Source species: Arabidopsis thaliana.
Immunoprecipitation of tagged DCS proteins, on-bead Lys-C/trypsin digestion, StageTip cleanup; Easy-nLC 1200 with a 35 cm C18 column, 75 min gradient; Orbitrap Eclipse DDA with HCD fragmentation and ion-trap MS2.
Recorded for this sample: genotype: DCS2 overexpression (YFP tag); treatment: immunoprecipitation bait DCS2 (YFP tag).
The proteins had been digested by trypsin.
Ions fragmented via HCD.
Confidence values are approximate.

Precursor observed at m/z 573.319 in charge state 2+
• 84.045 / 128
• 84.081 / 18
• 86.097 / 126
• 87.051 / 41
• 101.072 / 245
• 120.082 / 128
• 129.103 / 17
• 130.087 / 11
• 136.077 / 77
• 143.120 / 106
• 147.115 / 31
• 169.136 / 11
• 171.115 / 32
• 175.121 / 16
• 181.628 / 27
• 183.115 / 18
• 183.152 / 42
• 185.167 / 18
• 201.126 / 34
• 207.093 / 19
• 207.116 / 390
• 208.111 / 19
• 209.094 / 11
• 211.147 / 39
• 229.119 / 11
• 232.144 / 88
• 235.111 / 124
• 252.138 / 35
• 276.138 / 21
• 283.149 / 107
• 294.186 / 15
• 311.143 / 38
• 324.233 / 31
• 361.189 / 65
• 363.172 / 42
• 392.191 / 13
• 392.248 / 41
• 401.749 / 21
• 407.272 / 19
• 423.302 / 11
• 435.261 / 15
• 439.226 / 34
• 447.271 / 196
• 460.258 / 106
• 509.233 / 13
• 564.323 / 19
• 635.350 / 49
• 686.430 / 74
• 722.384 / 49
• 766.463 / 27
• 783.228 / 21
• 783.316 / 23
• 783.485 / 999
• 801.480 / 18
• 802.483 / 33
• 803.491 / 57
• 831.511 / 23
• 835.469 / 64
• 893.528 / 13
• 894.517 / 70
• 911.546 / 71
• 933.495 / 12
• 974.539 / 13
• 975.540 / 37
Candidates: {"SFQPILVEGR": "99%"}
Modifications: none; Matched intensity: 73%; Backbone bonds with an ion: 7 of 9; From protein: DNA-directed RNA polymerase subunit beta' (rpoC1, P56763); Residues: 465-474; Species: Arabidopsis thaliana; Precursor neutral mass: 1144.623 Da; Cleavage: one end was not made by the enzyme; Order not shown by the fragments: S1-F2
Assigned peaks: 783.485 -> y7; 207.116 -> a2; 101.072 -> immonium Q; 447.271 -> y8-H2O++; 120.082 -> immonium F; 84.045 -> immonium E-H2O; 86.097 -> immonium L/I; 235.111 -> b2; 460.258 -> y4; 232.144 -> y2; 686.430 -> y6; 911.546 -> y8; 894.517 -> y8-NH3; 361.189 -> y3; 363.172 -> b3; 183.152 -> internal PI-CO; 392.248 -> y7++; 211.147 -> internal PI; 201.126 -> internal VE-CO; 324.233 -> internal PIL; 766.463 -> y7-NH3; 276.138 -> internal FQ; 564.323 -> prec-H2O++; 175.121 -> y1; 893.528 -> y8-H2O; 423.302 -> internal PILV; 229.119 -> internal VE